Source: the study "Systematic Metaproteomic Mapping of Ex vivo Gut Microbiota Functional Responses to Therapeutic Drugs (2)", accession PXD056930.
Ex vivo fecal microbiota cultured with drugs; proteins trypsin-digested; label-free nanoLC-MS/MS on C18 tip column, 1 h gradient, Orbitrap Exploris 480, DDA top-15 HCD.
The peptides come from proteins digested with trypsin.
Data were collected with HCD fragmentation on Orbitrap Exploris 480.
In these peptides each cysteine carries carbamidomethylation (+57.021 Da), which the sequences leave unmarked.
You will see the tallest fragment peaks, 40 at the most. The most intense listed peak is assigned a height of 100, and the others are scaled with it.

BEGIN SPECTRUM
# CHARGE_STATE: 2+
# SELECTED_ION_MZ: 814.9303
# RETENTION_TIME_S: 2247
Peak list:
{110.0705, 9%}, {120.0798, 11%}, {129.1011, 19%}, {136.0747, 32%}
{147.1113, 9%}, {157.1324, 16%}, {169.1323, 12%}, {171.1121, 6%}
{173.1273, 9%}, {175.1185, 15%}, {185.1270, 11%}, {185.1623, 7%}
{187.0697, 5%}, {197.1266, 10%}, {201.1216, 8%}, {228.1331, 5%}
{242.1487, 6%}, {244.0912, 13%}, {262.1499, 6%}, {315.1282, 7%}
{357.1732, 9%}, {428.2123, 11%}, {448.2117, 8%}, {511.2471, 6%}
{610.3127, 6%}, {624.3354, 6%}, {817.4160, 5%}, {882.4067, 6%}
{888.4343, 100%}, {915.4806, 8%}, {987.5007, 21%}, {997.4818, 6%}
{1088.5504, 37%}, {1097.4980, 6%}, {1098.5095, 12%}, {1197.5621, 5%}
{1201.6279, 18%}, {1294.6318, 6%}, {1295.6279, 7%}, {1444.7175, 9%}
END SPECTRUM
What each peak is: 888.43 -> y8; 1088.55 -> y10; 987.50 -> y9; 1201.63 -> y11; 157.13 -> a2; 175.12 -> y1; 244.09 -> int(GGE); 169.13 -> int(VP-CO); 185.13 -> b2; 428.21 -> b5; 197.13 -> int(VP); 1444.72 -> y14; 357.17 -> int(LGGE); 173.13 -> int(TV-CO); 448.21 -> y4; 201.12 -> int(TV); 624.34 -> b7-H2O; 171.11 -> int(LG); 242.15 -> b3; 262.15 -> y2; 228.13 -> int(LGG); 187.07 -> int(GE)
Likeliest peptide: ALGGELTVPTLEGESR - 99%
Modifications: none | Intensity explained: 67% | Bonds covered: 9 of 15 | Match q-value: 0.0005 | Precursor neutral mass: 1627.846 Da | Cleavage: one end was not made by the enzyme | Residues the ladder does not order: A1-L2, G4-E5, P9-E12, G13-E14